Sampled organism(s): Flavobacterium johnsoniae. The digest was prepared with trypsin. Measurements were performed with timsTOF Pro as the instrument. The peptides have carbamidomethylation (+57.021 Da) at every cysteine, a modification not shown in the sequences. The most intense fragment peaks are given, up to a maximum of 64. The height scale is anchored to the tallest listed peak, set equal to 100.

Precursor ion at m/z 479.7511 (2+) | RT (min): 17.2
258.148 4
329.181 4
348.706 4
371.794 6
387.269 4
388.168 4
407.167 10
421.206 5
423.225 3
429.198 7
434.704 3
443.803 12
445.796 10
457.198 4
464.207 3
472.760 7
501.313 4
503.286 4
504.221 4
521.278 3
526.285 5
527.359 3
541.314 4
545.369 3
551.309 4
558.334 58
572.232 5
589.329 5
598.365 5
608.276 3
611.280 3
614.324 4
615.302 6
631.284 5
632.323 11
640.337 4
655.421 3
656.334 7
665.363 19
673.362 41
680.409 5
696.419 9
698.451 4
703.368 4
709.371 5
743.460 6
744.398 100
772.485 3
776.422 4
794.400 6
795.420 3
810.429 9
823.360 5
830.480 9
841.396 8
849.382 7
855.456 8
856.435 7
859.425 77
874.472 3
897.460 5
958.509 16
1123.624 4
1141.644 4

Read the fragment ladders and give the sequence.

The uncharged mass of the precursor at m/z 479.7511 (2+) is 957.488 Da.

y series | from C-terminus | start H2O + H+ (19.018):
y(n) 387.269: +368.251 = a gap, left open
y(n) 501.313: +114.044 = N
y(n) 558.334: +57.021 = G
y(n) 673.362: +115.028 = D
y(n) 744.398: +71.036 = A
y(n) 859.425: +115.027 = D
Last y -> MH+ (whole peptide): 99.07 = V

Combined: VDADGN<gap 368.251>. These steps give only the mass of each gap.

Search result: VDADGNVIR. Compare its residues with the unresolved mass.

VIR weighs 368.254, for the gap of 368.251.
Total: 957.488 Da calculated, 957.488 Da from the precursor.

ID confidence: 0.99
Fragment annotation: 387.269 is y_3, 421.206 is y_8-H2O²⁺, 501.313 is y_4, 558.334 is y_5, 572.232 is b_6, 656.334 is y_6-NH3, 673.362 is y_6, 744.398 is y_7, 859.425 is y_8